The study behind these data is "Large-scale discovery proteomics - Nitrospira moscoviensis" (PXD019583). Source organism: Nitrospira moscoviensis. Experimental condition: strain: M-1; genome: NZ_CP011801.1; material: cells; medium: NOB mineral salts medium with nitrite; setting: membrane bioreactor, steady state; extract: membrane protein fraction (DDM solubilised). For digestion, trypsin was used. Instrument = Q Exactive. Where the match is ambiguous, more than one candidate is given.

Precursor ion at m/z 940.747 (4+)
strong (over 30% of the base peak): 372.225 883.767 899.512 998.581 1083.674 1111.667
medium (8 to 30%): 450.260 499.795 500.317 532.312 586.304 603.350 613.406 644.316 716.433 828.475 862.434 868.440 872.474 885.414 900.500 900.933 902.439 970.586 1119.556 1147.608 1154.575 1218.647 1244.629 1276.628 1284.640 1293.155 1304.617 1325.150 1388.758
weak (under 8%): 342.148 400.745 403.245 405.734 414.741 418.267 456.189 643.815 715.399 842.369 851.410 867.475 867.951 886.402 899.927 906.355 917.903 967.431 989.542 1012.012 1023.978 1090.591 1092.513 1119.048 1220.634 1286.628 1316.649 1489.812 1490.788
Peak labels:
342.148 PPM[+15.9949] internal
403.245 b3
405.734 b7-18^2
414.741 b7^2
418.267 y4
450.260 b8^2
499.795 b9^2
532.312 y5
603.350 y6
716.433 y7
828.475 b7
851.410 y23^3
872.474 y16^2
883.767 y24^3
899.512 b8
970.586 a9
998.581 b9
1083.674 a10
1111.667 b10
1119.048 y20^2
1119.556 y20^2+i
1154.575 y21^2
1244.629 y23-64^2
1276.628 y23^2
1293.155 y24-64^2
1325.150 y24^2
Interpretation: VFRPQSIAVLPPM[+15.9949]ASQYDSAREDIQEVIANSLAK
Confidence in the match: probable, 90%
Alternatives: none
Chemical formula: C165H267N45O53S | Intensity explained: 61% | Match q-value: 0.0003 | Protein match: Lipoprotein (NITMOv2_2289, A0A0K2GCM1) | Location: 37-70 | Precursor neutral mass: 3758.959 Da